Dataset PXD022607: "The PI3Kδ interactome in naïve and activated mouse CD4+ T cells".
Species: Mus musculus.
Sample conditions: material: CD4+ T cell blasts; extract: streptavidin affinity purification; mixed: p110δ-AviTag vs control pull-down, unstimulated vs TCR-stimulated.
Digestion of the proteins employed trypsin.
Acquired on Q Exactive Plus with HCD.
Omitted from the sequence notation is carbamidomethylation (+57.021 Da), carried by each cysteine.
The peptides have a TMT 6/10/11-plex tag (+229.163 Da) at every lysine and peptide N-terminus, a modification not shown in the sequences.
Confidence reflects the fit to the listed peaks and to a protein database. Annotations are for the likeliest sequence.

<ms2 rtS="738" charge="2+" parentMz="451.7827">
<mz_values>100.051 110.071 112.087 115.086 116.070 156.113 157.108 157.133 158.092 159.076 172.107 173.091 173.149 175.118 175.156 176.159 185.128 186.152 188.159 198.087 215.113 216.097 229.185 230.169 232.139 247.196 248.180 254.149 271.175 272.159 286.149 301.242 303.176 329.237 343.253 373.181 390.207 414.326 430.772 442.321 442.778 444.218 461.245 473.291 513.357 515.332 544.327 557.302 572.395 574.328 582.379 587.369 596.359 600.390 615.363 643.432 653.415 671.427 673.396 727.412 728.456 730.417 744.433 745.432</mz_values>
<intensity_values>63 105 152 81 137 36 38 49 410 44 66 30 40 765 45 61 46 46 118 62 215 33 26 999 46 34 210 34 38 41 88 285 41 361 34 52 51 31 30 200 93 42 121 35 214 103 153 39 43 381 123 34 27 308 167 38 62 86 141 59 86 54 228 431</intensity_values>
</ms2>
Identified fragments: 112.09 imm(R-NH3); 157.11 y1-H2O; 157.13 LA-CO internal; 158.09 y1-NH3; 159.08 AS internal; 175.12 y1; 185.13 LA internal; 198.09 SAG-H2O internal; 215.11 y2-NH3; 216.10 SAG internal; 230.17 cleaved tag; 232.14 y2; 254.15 LAS-H2O internal; 272.16 LAS internal; 286.15 y3-NH3; 301.24 a1; 303.18 y3; 329.24 b1; 373.18 y4-NH3; 390.21 y4; 414.33 a2; 442.32 b2; 442.78 prec-H2O 2+; 444.22 y5-NH3; 461.25 y5; 513.36 b3; 557.30 y6-NH3; 572.40 a4; 574.33 y6; 582.38 b4-H2O; 600.39 b4; 643.43 a5; 653.42 b5-H2O; 671.43 b5
Candidate: VLASAGR 99%
Monoisotopic mass: 901.5548 Da
Mass error: -4.4 ppm
Cleavages seen: 6 of 6
Measured neutral mass: 901.551 Da